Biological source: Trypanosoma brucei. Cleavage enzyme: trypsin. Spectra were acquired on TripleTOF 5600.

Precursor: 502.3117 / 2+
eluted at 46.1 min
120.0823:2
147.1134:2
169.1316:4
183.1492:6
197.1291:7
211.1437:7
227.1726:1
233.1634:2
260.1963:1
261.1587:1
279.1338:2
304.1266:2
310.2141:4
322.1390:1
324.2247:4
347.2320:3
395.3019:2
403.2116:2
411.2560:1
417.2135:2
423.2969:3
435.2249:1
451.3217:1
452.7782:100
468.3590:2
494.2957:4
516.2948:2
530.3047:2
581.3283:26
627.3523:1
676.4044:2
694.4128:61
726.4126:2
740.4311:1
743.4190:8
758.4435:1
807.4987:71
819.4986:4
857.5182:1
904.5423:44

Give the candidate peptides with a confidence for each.
VPLLSFSLK
Assignment confidence: 99%

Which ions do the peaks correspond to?
120.0823 -> immonium F, 147.1134 -> y_1, 169.1316 -> a_2, 183.1492 -> int(PL-CO), 197.1291 -> b_2, 211.1437 -> int(PL), 227.1726 -> int(LL), 260.1963 -> y_2, 304.1266 -> int(SFS-H2O), 310.2141 -> b_3, 322.1390 -> int(SFS), 324.2247 -> int(PLL), 347.2320 -> y_3, 395.3019 -> a_4, 411.2560 -> int(PLLS), 423.2969 -> b_4, 435.2249 -> int(LSFS), 452.7782 -> y_8++, 494.2957 -> y_4, 581.3283 -> y_5, 676.4044 -> y_6-H2O, 694.4128 -> y_6, 726.4126 -> b_7-H2O, 807.4987 -> y_7, 857.5182 -> b_8, 904.5423 -> y_8

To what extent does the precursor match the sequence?
The calculated m/z comes out at 502.3130, for an error of -2.5 ppm.

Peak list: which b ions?
b2, b3, b4 and b8.

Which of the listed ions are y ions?
y1, y2, y3, y4, y5, y6, y7 and y8.

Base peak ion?
That peak, m/z 452.7782, is y_8++: the last 8 residues (PLLSFSLK), charge 2+.